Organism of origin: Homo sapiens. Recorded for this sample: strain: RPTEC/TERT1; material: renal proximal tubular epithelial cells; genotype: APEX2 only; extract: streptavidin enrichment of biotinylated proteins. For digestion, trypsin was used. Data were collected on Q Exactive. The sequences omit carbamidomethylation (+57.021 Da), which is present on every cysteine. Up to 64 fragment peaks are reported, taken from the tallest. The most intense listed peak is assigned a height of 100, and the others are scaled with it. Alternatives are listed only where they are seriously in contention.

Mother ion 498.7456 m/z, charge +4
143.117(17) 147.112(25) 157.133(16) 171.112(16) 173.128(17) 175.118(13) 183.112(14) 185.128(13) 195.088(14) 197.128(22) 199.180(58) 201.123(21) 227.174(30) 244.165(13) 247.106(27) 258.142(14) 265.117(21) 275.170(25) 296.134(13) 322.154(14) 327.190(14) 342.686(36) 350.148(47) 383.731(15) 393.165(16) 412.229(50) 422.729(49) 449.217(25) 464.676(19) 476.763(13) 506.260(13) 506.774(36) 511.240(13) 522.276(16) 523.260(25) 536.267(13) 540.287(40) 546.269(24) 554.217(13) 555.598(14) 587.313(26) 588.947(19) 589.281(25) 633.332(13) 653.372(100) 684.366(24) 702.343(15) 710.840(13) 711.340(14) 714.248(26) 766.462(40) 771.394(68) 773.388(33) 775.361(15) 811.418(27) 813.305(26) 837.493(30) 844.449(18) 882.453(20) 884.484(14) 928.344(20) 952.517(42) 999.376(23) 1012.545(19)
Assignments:
mz,ion
147.112,y1
201.123,y2-NH3
258.142,y3-NH3
275.170,y3
296.134,internal TGH
327.190,y6²⁺
383.731,y7²⁺
412.229,y4
476.763,y9²⁺
523.260,b6
540.287,y5
588.947,y16³⁺
589.281,y16³⁺+i
653.372,y6
837.493,y8
952.517,y9
Candidate peptides:
1) GAVTGHEECVDALLQHGAK | 0.99
Mods: only the fixed ones
Formula: C83H134N26O29S
Calculated monoisotopic mass: 1990.9531 Da
Share of listed intensity explained: 30%
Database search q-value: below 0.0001
From protein: Serine/threonine-protein phosphatase 6 regulatory ankyrin repeat subunit A (ANKRD28, O15084)
Position in protein: 693-711
Observed mass: 1990.953 Da
Order taken from the database: G1-V3, T4-H6, E7-V10, G17-A18